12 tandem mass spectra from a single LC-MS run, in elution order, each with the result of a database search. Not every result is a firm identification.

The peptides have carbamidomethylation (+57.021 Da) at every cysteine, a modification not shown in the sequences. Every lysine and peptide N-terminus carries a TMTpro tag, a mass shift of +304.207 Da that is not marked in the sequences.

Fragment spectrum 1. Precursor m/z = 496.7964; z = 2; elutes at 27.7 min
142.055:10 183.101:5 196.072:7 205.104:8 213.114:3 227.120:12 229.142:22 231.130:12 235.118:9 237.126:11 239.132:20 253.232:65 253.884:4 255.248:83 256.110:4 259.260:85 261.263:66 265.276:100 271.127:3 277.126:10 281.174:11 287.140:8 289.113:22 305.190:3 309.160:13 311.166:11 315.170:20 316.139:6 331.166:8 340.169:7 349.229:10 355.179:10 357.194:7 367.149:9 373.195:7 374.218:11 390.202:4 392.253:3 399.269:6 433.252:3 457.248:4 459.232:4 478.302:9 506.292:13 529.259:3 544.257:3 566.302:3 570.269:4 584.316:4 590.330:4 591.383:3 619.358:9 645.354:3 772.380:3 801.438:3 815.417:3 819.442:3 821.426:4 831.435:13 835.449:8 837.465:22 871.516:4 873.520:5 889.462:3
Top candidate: not identified

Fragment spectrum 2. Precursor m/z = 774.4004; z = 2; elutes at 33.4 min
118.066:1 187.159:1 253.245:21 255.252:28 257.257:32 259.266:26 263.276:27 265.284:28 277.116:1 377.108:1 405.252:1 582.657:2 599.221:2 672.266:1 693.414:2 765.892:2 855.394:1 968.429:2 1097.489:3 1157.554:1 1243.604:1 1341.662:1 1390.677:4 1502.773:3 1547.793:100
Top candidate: not identified

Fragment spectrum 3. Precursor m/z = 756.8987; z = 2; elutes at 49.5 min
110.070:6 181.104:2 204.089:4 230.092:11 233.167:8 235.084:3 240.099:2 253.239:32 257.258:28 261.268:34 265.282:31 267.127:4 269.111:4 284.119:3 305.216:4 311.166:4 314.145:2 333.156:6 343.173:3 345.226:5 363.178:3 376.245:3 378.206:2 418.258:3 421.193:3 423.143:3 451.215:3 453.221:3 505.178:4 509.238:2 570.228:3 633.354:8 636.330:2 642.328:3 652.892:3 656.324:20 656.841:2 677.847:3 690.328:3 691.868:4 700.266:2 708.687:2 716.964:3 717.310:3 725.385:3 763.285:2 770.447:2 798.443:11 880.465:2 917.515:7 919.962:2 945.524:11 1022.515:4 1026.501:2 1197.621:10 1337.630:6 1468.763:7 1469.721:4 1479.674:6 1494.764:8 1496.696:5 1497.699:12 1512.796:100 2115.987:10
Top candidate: unidentified

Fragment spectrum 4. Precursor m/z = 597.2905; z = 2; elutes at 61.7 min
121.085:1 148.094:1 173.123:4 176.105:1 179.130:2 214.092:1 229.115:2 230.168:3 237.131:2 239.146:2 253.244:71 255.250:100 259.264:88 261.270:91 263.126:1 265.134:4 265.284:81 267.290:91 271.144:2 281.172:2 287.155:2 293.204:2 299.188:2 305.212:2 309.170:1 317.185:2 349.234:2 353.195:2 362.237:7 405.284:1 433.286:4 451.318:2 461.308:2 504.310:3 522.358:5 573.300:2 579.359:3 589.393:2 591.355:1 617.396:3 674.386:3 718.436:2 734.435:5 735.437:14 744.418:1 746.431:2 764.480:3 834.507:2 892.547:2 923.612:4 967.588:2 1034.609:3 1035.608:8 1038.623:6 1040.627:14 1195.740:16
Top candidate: no confident match

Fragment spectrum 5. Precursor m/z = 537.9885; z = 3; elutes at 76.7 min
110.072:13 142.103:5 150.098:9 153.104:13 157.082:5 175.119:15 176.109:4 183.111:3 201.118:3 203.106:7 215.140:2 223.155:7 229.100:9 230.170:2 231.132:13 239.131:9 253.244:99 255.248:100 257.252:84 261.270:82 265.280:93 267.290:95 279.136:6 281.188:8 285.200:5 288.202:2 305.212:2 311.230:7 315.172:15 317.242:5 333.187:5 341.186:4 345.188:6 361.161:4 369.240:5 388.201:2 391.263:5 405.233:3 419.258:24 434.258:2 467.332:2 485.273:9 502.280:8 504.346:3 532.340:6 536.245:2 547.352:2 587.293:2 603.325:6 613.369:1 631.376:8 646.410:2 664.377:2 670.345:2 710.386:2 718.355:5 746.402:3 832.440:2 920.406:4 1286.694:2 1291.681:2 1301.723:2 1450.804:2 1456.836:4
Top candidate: none found

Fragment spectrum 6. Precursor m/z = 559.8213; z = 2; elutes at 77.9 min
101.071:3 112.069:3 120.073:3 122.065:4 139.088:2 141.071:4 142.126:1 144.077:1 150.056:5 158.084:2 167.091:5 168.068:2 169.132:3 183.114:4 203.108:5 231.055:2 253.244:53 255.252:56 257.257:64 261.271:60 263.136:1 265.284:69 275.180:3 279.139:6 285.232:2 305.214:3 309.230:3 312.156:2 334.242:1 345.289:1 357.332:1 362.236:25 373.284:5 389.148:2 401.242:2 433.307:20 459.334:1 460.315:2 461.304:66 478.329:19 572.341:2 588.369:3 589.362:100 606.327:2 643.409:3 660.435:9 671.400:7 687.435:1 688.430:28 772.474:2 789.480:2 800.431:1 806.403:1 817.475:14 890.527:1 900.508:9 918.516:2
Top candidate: unidentified

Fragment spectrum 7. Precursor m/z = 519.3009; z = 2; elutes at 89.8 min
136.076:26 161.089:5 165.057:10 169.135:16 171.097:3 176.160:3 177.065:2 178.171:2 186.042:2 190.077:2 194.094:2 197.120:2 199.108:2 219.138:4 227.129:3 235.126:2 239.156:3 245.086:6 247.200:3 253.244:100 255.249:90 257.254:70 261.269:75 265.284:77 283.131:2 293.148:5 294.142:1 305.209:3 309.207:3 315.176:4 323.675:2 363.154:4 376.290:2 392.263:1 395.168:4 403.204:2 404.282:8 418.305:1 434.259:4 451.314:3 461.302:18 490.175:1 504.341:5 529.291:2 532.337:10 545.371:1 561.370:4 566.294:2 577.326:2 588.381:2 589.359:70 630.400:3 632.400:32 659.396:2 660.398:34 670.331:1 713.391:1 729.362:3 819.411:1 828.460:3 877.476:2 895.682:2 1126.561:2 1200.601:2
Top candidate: unidentified

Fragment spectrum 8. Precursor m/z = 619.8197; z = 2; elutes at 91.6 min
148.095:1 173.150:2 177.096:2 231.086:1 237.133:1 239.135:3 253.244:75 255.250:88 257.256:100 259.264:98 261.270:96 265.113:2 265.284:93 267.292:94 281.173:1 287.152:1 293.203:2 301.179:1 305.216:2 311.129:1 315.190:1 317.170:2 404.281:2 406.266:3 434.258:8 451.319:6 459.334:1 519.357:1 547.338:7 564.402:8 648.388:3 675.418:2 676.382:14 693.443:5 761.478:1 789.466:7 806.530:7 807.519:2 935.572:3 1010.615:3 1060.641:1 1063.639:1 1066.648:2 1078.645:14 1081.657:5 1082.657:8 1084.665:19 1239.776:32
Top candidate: no reliable match

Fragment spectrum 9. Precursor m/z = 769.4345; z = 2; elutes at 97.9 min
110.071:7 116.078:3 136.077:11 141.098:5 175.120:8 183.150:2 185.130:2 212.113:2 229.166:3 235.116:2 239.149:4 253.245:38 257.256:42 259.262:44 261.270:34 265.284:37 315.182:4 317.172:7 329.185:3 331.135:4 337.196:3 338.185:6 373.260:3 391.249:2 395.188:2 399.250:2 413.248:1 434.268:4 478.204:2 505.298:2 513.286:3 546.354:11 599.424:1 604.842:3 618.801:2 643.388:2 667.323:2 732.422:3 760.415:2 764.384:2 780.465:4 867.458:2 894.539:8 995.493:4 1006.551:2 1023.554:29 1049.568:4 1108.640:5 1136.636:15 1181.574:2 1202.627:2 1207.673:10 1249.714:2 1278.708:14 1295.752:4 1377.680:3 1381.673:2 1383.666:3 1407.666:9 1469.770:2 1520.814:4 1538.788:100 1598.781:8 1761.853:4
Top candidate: none found

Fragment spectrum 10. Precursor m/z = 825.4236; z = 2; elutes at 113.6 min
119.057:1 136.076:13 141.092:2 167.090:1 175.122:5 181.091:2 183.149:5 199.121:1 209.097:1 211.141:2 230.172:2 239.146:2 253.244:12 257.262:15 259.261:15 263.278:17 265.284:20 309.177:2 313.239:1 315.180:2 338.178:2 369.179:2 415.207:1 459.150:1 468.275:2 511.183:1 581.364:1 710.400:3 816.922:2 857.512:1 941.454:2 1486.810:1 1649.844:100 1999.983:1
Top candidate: YLEPLYNDYR [0.55]
Matched peaks: 136.076 [Imm-Y], 175.122 [y1], 338.178 [y2], 468.275 [b1], 581.364 [b2], 710.400 [b3], 816.922 [precursor-17^2], 1649.844 [precursor]

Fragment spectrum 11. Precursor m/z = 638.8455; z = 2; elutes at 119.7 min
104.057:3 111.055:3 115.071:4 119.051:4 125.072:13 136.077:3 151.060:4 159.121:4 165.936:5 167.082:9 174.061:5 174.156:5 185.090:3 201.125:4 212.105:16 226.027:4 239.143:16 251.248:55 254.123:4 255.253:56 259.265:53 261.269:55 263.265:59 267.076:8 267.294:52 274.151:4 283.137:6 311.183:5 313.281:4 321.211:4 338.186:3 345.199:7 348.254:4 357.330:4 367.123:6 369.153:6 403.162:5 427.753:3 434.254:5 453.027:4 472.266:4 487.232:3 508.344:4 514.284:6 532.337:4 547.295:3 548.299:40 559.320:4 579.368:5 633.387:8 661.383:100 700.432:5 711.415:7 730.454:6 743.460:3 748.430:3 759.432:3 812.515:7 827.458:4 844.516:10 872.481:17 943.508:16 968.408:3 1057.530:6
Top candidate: not identified

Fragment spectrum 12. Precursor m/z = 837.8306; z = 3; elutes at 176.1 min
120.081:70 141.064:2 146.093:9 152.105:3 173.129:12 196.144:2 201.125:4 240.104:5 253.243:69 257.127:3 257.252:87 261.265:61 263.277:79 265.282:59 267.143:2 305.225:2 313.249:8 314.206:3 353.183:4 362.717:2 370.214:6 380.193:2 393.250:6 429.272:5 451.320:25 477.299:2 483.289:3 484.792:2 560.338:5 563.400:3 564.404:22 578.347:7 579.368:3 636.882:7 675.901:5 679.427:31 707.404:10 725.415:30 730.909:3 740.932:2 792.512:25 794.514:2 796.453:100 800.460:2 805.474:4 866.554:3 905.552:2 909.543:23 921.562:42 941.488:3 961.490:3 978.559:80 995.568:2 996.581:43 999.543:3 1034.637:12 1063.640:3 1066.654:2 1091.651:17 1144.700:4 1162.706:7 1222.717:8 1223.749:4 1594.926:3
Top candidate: no reliable match

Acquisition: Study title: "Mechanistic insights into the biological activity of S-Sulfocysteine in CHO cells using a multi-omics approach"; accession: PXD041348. The sample comes from Cricetulus griseus. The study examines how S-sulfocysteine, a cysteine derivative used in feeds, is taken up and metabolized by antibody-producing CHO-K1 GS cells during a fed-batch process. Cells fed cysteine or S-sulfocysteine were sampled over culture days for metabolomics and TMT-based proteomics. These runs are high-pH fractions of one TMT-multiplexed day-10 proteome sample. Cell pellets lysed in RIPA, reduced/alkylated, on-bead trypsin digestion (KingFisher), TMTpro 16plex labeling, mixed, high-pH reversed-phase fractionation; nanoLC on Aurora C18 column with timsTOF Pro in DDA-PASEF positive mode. The sample: run type: fraction series; strain: CHO-K1 GS; material: cells; extract: tryptic peptides, high pH reversed-phase fraction; fraction: fraction 2. Proteolytic enzyme: trypsin. The peptides were measured on timsTOF Pro.